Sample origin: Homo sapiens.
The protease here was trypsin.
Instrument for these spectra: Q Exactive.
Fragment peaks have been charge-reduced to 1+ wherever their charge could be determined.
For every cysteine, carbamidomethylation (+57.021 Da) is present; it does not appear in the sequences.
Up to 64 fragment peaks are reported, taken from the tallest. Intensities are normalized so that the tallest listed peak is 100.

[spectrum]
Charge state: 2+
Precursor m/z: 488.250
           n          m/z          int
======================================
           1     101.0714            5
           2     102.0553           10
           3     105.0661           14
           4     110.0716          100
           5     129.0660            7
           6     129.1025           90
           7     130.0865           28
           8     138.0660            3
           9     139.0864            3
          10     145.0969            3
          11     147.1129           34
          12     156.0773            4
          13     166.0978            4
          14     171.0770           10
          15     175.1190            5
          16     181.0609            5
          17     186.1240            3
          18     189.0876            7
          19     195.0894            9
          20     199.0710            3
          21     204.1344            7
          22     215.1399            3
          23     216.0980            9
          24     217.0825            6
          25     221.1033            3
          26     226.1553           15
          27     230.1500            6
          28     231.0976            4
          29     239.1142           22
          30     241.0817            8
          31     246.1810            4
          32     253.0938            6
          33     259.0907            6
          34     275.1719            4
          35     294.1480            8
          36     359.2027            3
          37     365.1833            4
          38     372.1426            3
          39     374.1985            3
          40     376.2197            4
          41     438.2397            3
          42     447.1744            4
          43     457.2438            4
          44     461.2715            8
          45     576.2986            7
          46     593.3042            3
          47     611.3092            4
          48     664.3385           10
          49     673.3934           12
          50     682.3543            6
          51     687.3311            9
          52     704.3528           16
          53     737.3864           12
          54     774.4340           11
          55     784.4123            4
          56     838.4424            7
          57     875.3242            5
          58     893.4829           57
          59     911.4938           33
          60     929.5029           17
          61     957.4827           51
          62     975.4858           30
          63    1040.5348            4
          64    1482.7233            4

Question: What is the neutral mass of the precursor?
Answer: With 1.00728 as the proton mass, (m/z − 1.00728) × 2 = 974.485 Da.

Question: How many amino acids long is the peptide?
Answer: Residues: 9.

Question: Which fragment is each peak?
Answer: 147.1129 y1 +K, 294.1480 y2 +M(ox), 365.1833 y3 +A, 737.3864 y7, 838.4424 y8 +T, 239.1142 b2 +HT, 611.3092 b6, 682.3543 b7 +A, 129.1025 y1-H2O, 130.0865 y1-NH3, 230.1500 y2-CH4SO, 774.4340 y8-CH4SO, 221.1033 b2-H2O, 593.3042 b6-H2O, 664.3385 b7-H2O, 110.0716 imm(H)

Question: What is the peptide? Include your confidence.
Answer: HTSTLAAM(ox)K [0.99]